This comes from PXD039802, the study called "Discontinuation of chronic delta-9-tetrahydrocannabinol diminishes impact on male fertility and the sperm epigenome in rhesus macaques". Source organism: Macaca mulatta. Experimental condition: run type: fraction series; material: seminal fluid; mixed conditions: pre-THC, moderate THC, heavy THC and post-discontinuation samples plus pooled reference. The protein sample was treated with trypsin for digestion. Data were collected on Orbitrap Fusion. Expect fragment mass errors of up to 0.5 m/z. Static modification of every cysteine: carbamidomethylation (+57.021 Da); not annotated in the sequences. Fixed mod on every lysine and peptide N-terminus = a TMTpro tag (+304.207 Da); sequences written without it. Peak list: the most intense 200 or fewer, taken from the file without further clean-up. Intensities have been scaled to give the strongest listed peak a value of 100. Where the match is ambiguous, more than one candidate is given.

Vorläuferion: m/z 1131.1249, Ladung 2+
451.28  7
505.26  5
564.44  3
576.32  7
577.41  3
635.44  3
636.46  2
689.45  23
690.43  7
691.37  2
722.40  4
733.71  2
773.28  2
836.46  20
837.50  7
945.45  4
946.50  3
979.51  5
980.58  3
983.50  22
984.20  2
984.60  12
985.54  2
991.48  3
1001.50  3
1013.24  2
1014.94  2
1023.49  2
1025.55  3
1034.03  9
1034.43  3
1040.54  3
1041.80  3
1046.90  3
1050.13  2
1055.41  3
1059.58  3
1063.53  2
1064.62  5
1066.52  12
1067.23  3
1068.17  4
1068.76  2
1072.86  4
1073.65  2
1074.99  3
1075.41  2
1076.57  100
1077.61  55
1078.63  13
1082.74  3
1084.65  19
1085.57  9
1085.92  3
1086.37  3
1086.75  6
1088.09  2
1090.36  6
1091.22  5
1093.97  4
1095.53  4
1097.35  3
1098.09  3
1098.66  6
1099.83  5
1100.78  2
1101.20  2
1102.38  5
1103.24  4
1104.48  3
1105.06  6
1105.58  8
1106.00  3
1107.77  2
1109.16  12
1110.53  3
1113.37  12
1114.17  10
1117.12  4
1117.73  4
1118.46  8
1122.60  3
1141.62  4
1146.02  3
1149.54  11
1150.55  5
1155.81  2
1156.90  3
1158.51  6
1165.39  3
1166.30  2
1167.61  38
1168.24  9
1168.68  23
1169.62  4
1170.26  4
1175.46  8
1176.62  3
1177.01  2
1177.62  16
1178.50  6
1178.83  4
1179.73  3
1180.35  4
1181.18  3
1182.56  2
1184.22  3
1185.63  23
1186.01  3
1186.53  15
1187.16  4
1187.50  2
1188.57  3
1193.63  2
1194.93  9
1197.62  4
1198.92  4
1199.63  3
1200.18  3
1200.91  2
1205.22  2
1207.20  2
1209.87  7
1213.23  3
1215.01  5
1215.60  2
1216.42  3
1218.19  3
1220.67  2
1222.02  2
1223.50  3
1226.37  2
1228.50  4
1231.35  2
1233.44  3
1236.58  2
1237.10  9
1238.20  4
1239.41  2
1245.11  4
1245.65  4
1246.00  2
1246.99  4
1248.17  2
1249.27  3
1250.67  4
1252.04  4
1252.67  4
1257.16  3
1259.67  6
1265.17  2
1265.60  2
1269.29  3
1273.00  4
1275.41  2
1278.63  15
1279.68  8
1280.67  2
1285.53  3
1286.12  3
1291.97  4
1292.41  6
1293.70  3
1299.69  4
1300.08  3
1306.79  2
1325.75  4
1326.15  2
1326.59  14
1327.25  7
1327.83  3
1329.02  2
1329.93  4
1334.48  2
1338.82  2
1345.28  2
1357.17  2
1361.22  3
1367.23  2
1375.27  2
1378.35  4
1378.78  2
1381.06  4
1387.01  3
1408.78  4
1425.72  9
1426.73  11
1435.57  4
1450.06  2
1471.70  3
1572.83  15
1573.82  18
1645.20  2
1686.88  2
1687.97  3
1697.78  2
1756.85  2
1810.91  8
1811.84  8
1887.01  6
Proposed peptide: AEAIFFTTPPCSALK [0.99]
PTMs: only the fixed ones
Molecular formula: C92[13C]14H167N19[15N]4O28S
Calculated mass: 2260.2423 Da
Backbone bonds with an ion: 12 of 14
Measured neutral mass: 2260.235 Da
Interpreted peaks: y(1) (451.28); y(2) (564.44); y(3) (635.44); y(4) (722.40); y(6) (979.51); y(7) (1076.57); y(8) (1177.62); y(9) (1278.63); y(10) (1425.72); y(11) (1572.83); b(2) (505.26); b(3) (576.32); b(4) (689.45); b(5) (836.46); b(6) (983.50); b(7) (1084.65); b(8) (1185.63); b(13) (1697.78); b(14) (1810.91); y(7)-NH3 (1059.58); b(7)-H2O (1066.52); b(8)-H2O (1167.61); b(3) isotope (577.41); b(4) isotope (690.43); b(5) isotope (837.50); y(6) isotope (980.58); y(7) isotope (1077.61); b(7) isotope (1085.57); y(8) isotope (1178.50); y(9) isotope (1279.68); y(11) isotope (1573.82); b(14) isotope (1811.84)